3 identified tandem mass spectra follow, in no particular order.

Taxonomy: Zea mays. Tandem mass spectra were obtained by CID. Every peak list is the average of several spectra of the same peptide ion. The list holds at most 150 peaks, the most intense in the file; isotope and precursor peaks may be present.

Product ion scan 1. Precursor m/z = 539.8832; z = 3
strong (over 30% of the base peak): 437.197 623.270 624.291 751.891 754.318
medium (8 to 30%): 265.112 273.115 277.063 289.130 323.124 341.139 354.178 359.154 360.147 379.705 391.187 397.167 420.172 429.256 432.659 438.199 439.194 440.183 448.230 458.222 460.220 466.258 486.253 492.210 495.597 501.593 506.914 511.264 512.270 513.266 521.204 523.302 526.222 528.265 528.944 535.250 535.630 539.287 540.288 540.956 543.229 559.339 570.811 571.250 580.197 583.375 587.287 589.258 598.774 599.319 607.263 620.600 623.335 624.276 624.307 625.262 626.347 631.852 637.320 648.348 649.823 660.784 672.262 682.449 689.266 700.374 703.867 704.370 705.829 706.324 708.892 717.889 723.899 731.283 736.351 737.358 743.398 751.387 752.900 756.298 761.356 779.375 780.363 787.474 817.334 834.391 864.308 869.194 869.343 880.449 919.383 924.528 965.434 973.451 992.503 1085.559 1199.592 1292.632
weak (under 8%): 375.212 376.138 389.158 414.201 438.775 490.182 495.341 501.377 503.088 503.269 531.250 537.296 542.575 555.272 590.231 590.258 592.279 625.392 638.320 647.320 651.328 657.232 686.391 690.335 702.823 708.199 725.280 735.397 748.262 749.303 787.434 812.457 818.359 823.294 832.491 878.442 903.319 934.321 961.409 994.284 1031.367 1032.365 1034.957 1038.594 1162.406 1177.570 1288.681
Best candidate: ETQVMC[+57.0215]DMWMMR - firm, 99%
Calculated mass: 1616.6278 Da
Order not shown by the fragments: E1-Q3, M10-R12
Peak identities:
437.197	y3+
623.270	y4+
754.318	y5+
869.343	y6+
359.154	b3+
458.222	b4+
589.258	b5+
749.303	b6+
864.308	b7+
289.130	y2-NH3+
420.172	y3-NH3+
341.139	b3-H2O+
571.250	b5-H2O+
731.283	b6-H2O+
460.220	internal-TQVM
580.197	internal-MWMM
438.199	y3+ 13C
590.258	b5+ 13C
624.276	y4+ 13C

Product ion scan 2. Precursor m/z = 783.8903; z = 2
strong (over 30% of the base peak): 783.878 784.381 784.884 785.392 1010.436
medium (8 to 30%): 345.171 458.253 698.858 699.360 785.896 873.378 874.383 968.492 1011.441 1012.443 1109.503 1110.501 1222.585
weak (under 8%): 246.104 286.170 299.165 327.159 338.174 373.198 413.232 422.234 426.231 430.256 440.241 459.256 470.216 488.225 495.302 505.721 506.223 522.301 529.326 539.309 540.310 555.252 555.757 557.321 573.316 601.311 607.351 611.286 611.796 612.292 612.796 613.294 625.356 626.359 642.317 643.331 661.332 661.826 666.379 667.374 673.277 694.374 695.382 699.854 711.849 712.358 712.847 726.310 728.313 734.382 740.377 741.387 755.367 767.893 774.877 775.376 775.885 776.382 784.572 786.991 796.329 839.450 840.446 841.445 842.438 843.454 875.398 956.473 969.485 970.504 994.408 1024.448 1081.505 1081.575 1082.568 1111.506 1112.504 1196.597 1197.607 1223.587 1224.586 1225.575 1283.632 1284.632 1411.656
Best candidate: GSTVLVHFDC[+57.0215]IYR - firm, 99%
Calculated mass: 1565.7660 Da
Order not shown by the fragments: C10-I11, Y12-R13
Peak identities:
338.174	y2+
611.286	y4+
726.310	y5+
873.378	y6+
1010.436	y7+
505.721	y7++
1109.503	y8+
555.252	y8++
1222.585	y9+
611.796	y9++
661.332	y10++
711.849	y11++
755.367	y12++
246.104	b3+
345.171	b4+
458.253	b5+
557.321	b6+
694.374	b7+
841.445	b8+
956.473	b9+
327.159	b4-H2O+
440.241	b5-H2O+
539.309	b6-H2O+
430.256	a5+
529.326	a6+
666.379	a7+
774.877	p-H2O++
783.878	p++
459.256	b5+ 13C
506.223	y7++ 13C
540.310	b6-H2O+ 13C
555.757	y8++ 13C
612.292	y9++ 13C
612.796	y9++ 13C2
613.294	y9++ 13C3
661.826	y10++ 13C
667.374	a7+ 13C
695.382	b7+ 13C
712.358	y11++ 13C
712.847	y11++ 13C2
775.376	p-H2O++ 13C
775.885	p-H2O++ 13C2
776.382	p-H2O++ 13C3
784.381	p++ 13C
784.884	p++ 13C2
785.392	p++ 13C3
842.438	b8+ 13C
843.454	b8+ 13C2
874.383	y6+ 13C
875.398	y6+ 13C2
1011.441	y7+ 13C
1012.443	y7+ 13C2
1110.501	y8+ 13C
1111.506	y8+ 13C2
1112.504	y8+ 13C3
1223.587	y9+ 13C
1224.586	y9+ 13C2
1225.575	y9+ 13C3

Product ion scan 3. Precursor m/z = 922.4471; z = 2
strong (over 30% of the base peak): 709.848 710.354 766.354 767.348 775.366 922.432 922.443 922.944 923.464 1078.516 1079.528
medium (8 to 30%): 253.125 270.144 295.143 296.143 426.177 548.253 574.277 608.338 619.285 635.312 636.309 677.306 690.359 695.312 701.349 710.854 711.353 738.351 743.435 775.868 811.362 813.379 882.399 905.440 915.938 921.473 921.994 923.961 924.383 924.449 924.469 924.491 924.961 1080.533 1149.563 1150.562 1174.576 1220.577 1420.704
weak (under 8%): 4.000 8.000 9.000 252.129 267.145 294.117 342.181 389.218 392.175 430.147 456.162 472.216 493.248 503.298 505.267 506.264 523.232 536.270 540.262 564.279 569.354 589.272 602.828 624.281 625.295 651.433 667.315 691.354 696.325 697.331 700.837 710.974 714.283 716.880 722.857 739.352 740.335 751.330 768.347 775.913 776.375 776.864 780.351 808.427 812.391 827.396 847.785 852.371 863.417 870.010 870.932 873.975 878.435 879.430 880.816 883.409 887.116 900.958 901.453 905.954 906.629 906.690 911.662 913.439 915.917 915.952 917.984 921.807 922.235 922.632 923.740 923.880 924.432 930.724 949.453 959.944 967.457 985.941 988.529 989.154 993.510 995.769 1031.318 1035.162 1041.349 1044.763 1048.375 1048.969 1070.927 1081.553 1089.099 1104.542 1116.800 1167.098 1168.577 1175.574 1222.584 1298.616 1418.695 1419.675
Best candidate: FFMPTAAPVAADQMIPH - firm, 99%
Calculated mass: 1842.8797 Da
Order not shown by the fragments: Q13-I15, P16-H17
Peak identities:
253.125	y2+
625.295	y5+
740.335	y6+
811.362	y7+
882.399	y8+
1078.516	y10+
1149.563	y11+
1220.577	y12+
1418.695	y14+
709.848	y14++
775.366	y15++
295.143	b2+
426.177	b3+
523.232	b4+
624.281	b5+
695.312	b6+
766.354	b7+
863.417	b8+
1104.542	b11+
700.837	y14-H2O++
701.349	y14-NH3++
677.306	b6-H2O+
267.145	a2+
667.315	a6+
738.351	a7+
913.439	p-H2O++
922.432	p++
252.129	internal-PTA-H2O
270.144	internal-PTA
342.181	internal-MIP
696.325	b6+ 13C
710.354	y14++ 13C
710.854	y14++ 13C2
711.353	y14++ 13C3
739.352	a7+ 13C
767.348	b7+ 13C
768.347	b7+ 13C2
775.868	y15++ 13C
776.375	y15++ 13C2
776.864	y15++ 13C3
883.409	y8+ 13C
922.944	p++ 13C
1079.528	y10+ 13C
1080.533	y10+ 13C2
1081.553	y10+ 13C3
1150.562	y11+ 13C
1419.675	y14+ 13C